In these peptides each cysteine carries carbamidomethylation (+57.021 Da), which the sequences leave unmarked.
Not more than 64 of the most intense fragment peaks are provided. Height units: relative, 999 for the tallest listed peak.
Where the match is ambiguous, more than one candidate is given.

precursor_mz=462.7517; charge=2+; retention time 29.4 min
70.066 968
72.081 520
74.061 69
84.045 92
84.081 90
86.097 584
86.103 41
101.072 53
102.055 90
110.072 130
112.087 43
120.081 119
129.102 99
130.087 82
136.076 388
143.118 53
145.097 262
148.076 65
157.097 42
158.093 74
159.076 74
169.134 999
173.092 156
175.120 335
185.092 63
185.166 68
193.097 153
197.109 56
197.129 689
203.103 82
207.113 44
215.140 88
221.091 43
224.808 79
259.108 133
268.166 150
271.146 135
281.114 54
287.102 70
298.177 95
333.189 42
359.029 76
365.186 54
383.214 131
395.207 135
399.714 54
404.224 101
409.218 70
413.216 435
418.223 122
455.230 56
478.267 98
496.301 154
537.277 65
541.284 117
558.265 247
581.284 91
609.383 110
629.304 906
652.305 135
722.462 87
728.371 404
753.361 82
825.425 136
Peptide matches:
1. VPVAYGYR (99%)
Precursor mass error: +2.5 ppm; Protein match: (S)-3-amino-2-methylpropionate transaminase (gabT, A0ABY6ICI4); Location: 184-191; Measured neutral mass: 923.489 Da
Labelled peaks: imm(P) (70.066) | imm(V) (72.081) | imm(R-NH3) (112.087) | imm(Y) (136.076) | y(1)-NH3 (158.093) | a(2) (169.134) | y(1) (175.120) | YG-CO internal (193.097) | b(2) (197.129) | YG internal (221.091) | PVA internal (268.166) | y(3) (395.207) | y(7)^2 (413.216) | y(4) (558.265) | y(5) (629.304) | y(6) (728.371) | y(7) (825.425)

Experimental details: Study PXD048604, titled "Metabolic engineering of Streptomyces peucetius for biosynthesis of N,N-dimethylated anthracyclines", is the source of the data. Material from Streptomyces peucetius subsp. caesius was analysed. The protein sample was treated with trypsin for digestion. Instrument used: Q Exactive HF. Fragmentation used: HCD.